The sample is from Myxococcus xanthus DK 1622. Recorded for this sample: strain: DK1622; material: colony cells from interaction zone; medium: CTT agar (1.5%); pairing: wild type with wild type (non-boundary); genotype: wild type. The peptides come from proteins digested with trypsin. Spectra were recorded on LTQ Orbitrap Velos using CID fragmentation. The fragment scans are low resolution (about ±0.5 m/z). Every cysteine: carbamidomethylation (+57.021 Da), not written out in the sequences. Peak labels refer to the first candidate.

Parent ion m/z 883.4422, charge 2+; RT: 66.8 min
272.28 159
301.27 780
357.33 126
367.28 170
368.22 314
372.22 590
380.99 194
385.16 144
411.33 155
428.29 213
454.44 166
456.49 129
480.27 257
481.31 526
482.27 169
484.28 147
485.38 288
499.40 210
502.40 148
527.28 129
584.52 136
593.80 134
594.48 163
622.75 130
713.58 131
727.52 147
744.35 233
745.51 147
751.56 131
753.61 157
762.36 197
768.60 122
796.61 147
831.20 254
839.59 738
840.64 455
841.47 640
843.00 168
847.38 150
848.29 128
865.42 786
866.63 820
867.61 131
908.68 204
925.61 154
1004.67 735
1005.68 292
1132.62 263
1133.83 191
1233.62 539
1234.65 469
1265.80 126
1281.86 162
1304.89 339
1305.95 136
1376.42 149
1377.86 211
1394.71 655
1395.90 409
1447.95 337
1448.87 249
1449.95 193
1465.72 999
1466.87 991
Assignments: y3 at 301.27 | y4 at 372.22 | y5 at 485.38 | y6 at 584.52 | y7 at 713.58 | b7-H2O at 744.35 | b7 at 762.36 | y9 at 841.47 | y10 at 1004.67 | y10 iso1 at 1005.68 | y11 at 1132.62 | y12 at 1233.62 | y12 iso1 at 1234.65 | y13 at 1304.89 | y13 iso1 at 1305.95 | b13 at 1394.71 | b13 iso1 at 1395.90 | b14 at 1465.72 | b14 iso1 at 1466.87
Candidates, best first:
#1 FNEAATQYGAEVLAPGK, probability 0.99
Share of listed intensity explained: 46%; Cleavages seen: 10 of 16; Source protein: Probable cation:acetate symporter ActP (MXAN_5858, Q1D028); Position in protein: 220-236; Observed mass: 1764.870 Da; Cleavage: one end was not made by the enzyme; Order taken from the database: F1-A4, G9-A10, P15-K17